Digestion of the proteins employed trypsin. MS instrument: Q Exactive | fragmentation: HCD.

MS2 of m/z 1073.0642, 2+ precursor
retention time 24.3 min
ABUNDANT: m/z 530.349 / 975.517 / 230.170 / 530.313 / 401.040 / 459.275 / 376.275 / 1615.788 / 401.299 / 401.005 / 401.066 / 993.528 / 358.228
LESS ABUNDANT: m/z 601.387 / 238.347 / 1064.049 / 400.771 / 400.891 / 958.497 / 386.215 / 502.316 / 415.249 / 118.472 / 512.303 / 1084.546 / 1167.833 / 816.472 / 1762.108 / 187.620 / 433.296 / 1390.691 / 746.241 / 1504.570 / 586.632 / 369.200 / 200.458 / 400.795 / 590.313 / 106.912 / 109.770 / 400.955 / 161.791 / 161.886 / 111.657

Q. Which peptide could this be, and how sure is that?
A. [+229.1629]-QTAPGAEAEGSTSQAPGK[+229.1629]
Posterior probability: 99%

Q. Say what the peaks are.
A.
| m/z | ion |
|---|---|
| 376.275 | y1 |
| 433.296 | y2 |
| 530.349 | y3 |
| 601.387 | y4 |
| 816.472 | y6 |
| 1390.691 | y12 |
| 358.228 | b1 |
| 459.275 | b2 |
| 530.313 | b3 |
| 1084.546 | b9 |
| 512.303 | b3-H2O |
| 502.316 | a3 |
| 1064.049 | p-H2O 2+ |
| 230.170 | tag ion |